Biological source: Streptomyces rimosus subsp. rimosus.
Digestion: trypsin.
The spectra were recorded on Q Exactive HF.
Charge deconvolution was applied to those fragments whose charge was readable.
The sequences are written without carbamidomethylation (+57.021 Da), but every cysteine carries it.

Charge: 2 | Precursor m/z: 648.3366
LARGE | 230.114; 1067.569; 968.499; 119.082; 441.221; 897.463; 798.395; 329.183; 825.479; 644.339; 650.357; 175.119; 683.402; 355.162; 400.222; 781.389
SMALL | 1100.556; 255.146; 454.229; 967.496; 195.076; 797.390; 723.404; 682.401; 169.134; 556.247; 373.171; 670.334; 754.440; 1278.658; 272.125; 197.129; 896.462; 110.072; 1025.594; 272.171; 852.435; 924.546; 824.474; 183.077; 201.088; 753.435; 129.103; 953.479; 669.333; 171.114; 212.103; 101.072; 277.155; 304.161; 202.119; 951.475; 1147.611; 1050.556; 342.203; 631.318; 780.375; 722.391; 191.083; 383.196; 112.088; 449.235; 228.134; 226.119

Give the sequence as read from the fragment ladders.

With m/z 648.3366 and charge 2+, the precursor has a neutral mass of 1294.659 Da.

y fragments, read from the C-terminus, starting with one water and one proton (19.018):
y1 175.119: +156.101 = R
y2 304.161: +129.042 = E
y3 441.221: +137.060 = H
y4 556.247: +115.026 = D
y5 669.333: +113.086 = L/I
y6 797.390: +128.057 = Q
y7 896.462: +99.072 = V
y8 967.496: +71.034 = A
Interval from the last y ion to the full peptide (MH+): 328.17 = an open gap

b-ion series, N-terminus onward, starting at 1.007 (a proton):
b2 230.114: +229.107 = a gap consistent with Q + T
b3 329.183: +99.069 = V
b4 400.222: +71.039 = A

These steps get as far as (229.107 Da)VAVQLDHER, leaving the gaps open. Leu and Ile weigh the same, so both are written L.

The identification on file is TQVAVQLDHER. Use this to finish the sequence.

229.107 Da is TQ, whose residues add up to 229.106.
Whole peptide: calculated 1294.663 Da, measured 1294.659.

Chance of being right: 0.99
Explained peaks: 230.114 -> b2 | 441.221 -> y3 | 329.183 -> b3 | 175.119 -> y1 | 400.222 -> b4 | 967.496 -> y8 | 797.390 -> y6 | 723.404 -> b7-NH3 | 556.247 -> y4 | 896.462 -> y7 | 110.072 -> imm(H) | 669.333 -> y5 | 212.103 -> b2-H2O | 101.072 -> imm(Q) | 304.161 -> y2 | 202.119 -> a2 | 383.196 -> b4-NH3 | 112.088 -> imm(R-NH3)